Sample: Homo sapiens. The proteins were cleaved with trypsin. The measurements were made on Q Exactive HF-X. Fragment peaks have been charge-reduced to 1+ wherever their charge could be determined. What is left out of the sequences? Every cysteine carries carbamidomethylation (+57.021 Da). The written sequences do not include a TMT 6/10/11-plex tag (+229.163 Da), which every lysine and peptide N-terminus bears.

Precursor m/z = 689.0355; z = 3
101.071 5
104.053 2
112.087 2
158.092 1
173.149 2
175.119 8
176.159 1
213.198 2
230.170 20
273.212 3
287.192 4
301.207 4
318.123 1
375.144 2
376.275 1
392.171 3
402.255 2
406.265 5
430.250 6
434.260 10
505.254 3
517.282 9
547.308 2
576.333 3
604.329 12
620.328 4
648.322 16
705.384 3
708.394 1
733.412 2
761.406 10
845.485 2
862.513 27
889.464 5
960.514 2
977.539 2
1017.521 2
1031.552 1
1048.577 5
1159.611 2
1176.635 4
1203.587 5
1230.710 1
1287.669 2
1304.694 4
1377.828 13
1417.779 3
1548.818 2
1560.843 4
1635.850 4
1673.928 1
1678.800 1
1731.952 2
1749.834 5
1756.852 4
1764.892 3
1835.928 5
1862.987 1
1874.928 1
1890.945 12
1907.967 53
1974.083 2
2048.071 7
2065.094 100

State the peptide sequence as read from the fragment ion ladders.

The precursor at m/z 689.0355, charge 3+, has a neutral mass of 2064.085 Da.

y series, read from the C-terminus, starting from water plus a proton (19.018):
y1 175.119: +156.101 = R
y3 392.171: +217.052 = perhaps C(+57.02) + G (order unknown)
y4 505.254: +113.083 = L/I
y5 862.513: +357.259 = K(+229.16)
y6 977.539: +115.026 = D
y7 1048.577: +71.038 = A
y8 1176.635: +128.058 = Q
y9 1304.694: +128.059 = Q
y10 1417.779: +113.085 = L/I
y11 1548.818: +131.039 = M
y12 1635.850: +87.032 = S
y13 1764.892: +129.042 = E
Subtracting the last y ion from MH+: 300.20 = A with the terminal +229.16

b series, read from the N-terminus, beginning at a proton (1.007):
b1 301.207: +300.200 = A with the terminal +229.16
b2 430.250: +129.043 = E
b3 517.282: +87.032 = S
b4 648.322: +131.040 = M
b5 761.406: +113.084 = L/I
b6 889.464: +128.058 = Q
b7 1017.521: +128.057 = Q
b 1203.587: +186.066 = perhaps W, or A + D, or E + G (order unknown)
b 1560.843: +357.256 = K(+229.16)
b 1673.928: +113.085 = L/I
Difference between MH+ less water and the last b ion: 373.15 = residues not identified by this step

That gives AESMLQQADKL[217.052 Da]R; these steps do not settle the rest. L = Leu or Ile.

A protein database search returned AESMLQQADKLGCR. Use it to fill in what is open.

217.052: GC[+57.0215], 217.052 by calculation
The whole peptide comes to 2064.086 Da, against 2064.085 measured.

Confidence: very high
Assignments:
101.071	imm Q
104.053	imm M
112.087	imm R-17
158.092	y1-17
175.119	y1
230.170	whole tag
273.212	a1
301.207	b1
318.123	y2-17
375.144	y3-17
392.171	y3
402.255	a2
430.250	b2
505.254	y4
517.282	b3
620.328	a4
648.322	b4
733.412	a5
761.406	b5
845.485	y5-17
862.513	y5
889.464	b6
960.514	y6-17
977.539	y6
1017.521	b7
1031.552	y7-17
1048.577	y7
1159.611	y8-17
1176.635	y8
1203.587	b9
1287.669	y9-17
1304.694	y9
1417.779	y10
1548.818	y11
1560.843	b10
1635.850	y12
1673.928	b11
1764.892	y13
2065.094	precursor